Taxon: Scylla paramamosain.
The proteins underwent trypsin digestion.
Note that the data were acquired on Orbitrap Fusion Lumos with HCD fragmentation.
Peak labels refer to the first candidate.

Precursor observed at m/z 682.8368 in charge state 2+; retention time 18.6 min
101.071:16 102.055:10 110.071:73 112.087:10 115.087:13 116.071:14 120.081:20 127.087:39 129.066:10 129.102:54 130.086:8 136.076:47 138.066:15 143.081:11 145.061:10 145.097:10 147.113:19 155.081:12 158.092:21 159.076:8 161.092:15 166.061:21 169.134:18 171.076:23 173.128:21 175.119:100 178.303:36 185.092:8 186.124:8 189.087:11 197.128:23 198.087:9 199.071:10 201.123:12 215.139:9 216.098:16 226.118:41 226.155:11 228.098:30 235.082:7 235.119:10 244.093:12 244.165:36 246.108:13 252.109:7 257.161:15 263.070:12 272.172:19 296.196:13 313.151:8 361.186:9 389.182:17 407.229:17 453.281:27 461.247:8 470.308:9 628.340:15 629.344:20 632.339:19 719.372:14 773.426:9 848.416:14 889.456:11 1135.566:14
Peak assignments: 101.07 -> Q immonium, 102.06 -> E immonium, 129.10 -> y(1)-H2O, 130.09 -> y(1)-NH3, 136.08 -> Y immonium, 147.11 -> y(1), 161.09 -> a(2), 171.08 -> b(2)-H2O, 189.09 -> b(2), 198.09 -> internal-SGA-H2O, 216.10 -> internal-SGA, 226.16 -> y(2)-H2O, 228.10 -> b(3)-H2O, 244.17 -> y(2), 246.11 -> b(3), 313.15 -> internal-SPQ, 389.18 -> internal-PQY, 407.23 -> y(3), 632.34 -> y(5), 719.37 -> y(6), 848.42 -> y(7)
Rank 1: TSGASIESPQYPK
Match probability: 99%
Lower-ranked matches: none found
PTMs: none
Elemental formula: C59H93N15O22
Calculated mass: 1363.6620 Da
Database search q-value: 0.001
Species: Scylla paramamosain